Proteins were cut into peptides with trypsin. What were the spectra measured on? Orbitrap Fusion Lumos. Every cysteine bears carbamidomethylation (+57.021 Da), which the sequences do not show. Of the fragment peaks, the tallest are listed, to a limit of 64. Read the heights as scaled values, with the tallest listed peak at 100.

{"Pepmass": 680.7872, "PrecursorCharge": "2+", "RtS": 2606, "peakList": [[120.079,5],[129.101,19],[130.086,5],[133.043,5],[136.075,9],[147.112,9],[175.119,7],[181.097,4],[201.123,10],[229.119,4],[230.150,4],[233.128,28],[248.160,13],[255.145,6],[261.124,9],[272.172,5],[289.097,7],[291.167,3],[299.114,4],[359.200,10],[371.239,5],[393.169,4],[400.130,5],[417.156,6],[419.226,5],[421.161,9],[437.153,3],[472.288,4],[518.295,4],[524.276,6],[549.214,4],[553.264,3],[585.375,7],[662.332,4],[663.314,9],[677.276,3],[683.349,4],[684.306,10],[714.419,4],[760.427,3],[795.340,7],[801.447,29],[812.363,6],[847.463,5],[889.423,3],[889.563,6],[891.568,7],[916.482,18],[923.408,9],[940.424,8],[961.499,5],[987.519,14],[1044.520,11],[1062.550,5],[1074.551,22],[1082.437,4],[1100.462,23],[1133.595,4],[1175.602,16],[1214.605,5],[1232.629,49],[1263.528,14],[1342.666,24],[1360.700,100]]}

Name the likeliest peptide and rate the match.
PYCQQCFETK - near certain, 99%

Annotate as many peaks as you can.
120.079 [imm(F)]; 129.101 [y(1)-H2O]; 130.086 [y(1)-NH3]; 133.043 [imm(C(cam))]; 136.075 [imm(Y)]; 147.112 [y(1)]; 230.150 [y(2)-H2O]; 233.128 [a(2)]; 248.160 [y(2)]; 261.124 [b(2)]; 359.200 [y(3)-H2O]; 417.156 [internal CQQ]; 421.161 [b(3)]; 437.153 [internal CFE]; 524.276 [y(4)]; 549.214 [b(4)]; 677.276 [b(5)]; 684.306 [y(5)]; 795.340 [y(6)-NH3]; 812.363 [y(6)]; 923.408 [y(7)-NH3]; 940.424 [y(7)]; 1082.437 [y(8)-H2O]; 1100.462 [y(8)]; 1263.528 [y(9)]

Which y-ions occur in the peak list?
y1, y2, y4, y5, y6, y7, y8 and y9.

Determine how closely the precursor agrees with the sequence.
Theory gives m/z 680.7867; the error is then +0.8 ppm.

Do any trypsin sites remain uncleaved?
Count: 0.

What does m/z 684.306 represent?
The annotation at m/z 684.306 is y(5), which stands for the last 5 residues (CFETK), charge 1+.